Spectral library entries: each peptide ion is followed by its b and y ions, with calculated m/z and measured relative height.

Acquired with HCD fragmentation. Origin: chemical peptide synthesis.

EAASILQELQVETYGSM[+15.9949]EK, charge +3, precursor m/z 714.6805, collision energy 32
moz:147.113 | I:2778 | ion:y1 / moz:201.087 | I:4016 | ion:b2 / moz:212.099 | I:394 | ion:y3²⁺ / moz:272.124 | I:1013 | ion:b3 / moz:359.156 | I:2274 | ion:b4
moz:416.181 | I:1410 | ion:y7²⁺ / moz:472.240 | I:1350 | ion:b5 / moz:510.223 | I:1360 | ion:y4 / moz:530.237 | I:1121 | ion:y9²⁺ / moz:567.244 | I:10000 | ion:y5
moz:713.383 | I:2452 | ion:b7 / moz:730.308 | I:8906 | ion:y6 / moz:831.355 | I:8945 | ion:y7 / moz:842.425 | I:7729 | ion:b8 / moz:935.959 | I:544 | ion:y16²⁺
moz:960.398 | I:4944 | ion:y8 / moz:1059.466 | I:2505 | ion:y9 / moz:1083.568 | I:1019 | ion:b10 / moz:1187.525 | I:2656 | ion:y10 / moz:1557.710 | I:259 | ion:y13

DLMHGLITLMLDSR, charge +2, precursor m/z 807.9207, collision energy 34
moz:175.119 | I:3369 | ion:y1 / moz:229.118 | I:2047 | ion:b2 / moz:262.151 | I:10000 | ion:y2 / moz:490.262 | I:623 | ion:y4 / moz:497.218 | I:1023 | ion:b4
moz:554.239 | I:2727 | ion:b5 / moz:621.302 | I:649 | ion:y5 / moz:628.345 | I:2756 | ion:y11²⁺ / moz:667.323 | I:1328 | ion:b6 / moz:780.407 | I:1048 | ion:b7
moz:835.434 | I:3105 | ion:y7 / moz:948.518 | I:3955 | ion:y8 / moz:1061.602 | I:1465 | ion:y9 / moz:1118.624 | I:9487 | ion:y10 / moz:1255.683 | I:2988 | ion:y11

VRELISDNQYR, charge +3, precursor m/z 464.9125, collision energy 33
moz:175.119 | I:5400 | ion:y1 / moz:193.113 | I:210 | ion:b3²⁺ / moz:256.177 | I:435 | ion:b2 / moz:338.182 | I:1849 | ion:y2 / moz:348.159 | I:236 | ion:y5²⁺
moz:349.713 | I:258 | ion:b6²⁺ / moz:385.219 | I:3237 | ion:b3 / moz:448.217 | I:178 | ion:y7²⁺ / moz:466.241 | I:1720 | ion:y3 / moz:498.303 | I:10000 | ion:b4
moz:580.284 | I:3188 | ion:y4 / moz:611.388 | I:2559 | ion:b5 / moz:647.331 | I:270 | ion:y10²⁺ / moz:695.311 | I:1956 | ion:y5 / moz:698.420 | I:492 | ion:b6
moz:782.343 | I:4368 | ion:y6 / moz:813.446 | I:1031 | ion:b7 / moz:927.489 | I:322 | ion:b8

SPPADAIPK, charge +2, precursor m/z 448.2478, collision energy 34
moz:147.113 | I:2322 | ion:y1 / moz:185.092 | I:4226 | ion:b2 / moz:244.166 | I:10000 | ion:y2 / moz:282.145 | I:257 | ion:b3 / moz:356.205 | I:1781 | ion:y7²⁺
moz:357.250 | I:463 | ion:y3 / moz:404.732 | I:1803 | ion:y8²⁺ / moz:428.287 | I:822 | ion:y4 / moz:468.209 | I:368 | ion:b5 / moz:539.246 | I:415 | ion:b6
moz:543.314 | I:416 | ion:y5 / moz:614.351 | I:959 | ion:y6 / moz:711.404 | I:5972 | ion:y7

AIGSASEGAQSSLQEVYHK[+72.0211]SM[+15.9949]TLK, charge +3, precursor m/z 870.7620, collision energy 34
moz:147.113 | I:9038 | ion:y1 / moz:185.128 | I:10000 | ion:b2 / moz:242.150 | I:4568 | ion:b3 / moz:329.182 | I:3076 | ion:b4 / moz:595.312 | I:2791 | ion:y5
moz:795.428 | I:4980 | ion:y6 / moz:908.429 | I:6172 | ion:b18²⁺ / moz:932.487 | I:5049 | ion:y7 / moz:997.996 | I:6367 | ion:y17²⁺ / moz:1062.518 | I:2632 | ion:y18²⁺
moz:1095.550 | I:5371 | ion:y8 / moz:1106.034 | I:4375 | ion:y19²⁺ / moz:1194.619 | I:3884 | ion:y9 / moz:1323.661 | I:3313 | ion:y10 / moz:1651.836 | I:3511 | ion:y13
moz:1738.868 | I:2969 | ion:y14